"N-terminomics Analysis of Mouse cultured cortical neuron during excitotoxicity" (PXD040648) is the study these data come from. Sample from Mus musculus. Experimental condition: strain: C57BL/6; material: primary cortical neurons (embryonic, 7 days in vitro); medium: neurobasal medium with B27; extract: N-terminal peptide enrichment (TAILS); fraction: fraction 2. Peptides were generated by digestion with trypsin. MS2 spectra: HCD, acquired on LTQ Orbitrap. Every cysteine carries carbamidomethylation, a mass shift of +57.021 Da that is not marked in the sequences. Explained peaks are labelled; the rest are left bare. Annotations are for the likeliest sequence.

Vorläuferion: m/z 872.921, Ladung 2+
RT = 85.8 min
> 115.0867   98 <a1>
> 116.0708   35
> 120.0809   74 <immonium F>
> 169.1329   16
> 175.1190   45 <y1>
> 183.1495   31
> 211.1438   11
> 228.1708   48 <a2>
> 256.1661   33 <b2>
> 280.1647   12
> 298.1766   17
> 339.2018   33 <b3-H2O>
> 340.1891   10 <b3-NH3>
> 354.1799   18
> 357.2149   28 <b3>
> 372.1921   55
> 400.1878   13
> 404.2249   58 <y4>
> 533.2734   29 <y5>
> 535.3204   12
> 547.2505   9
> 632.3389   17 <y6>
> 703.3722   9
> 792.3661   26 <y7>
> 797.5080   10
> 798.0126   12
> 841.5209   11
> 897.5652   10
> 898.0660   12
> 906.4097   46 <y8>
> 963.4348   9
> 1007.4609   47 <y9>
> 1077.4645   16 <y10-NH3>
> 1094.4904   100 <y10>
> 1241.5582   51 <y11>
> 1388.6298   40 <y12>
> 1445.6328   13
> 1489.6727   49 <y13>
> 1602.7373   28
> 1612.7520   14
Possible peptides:
1. (me2)-NITFFSTNCVEGTAR, probability 90%
PTMs: dimethylation on the N-terminus
Calculated monoisotopic mass: 1743.8250 Da
Organism: Mus musculus
Observed mass: 1743.827 Da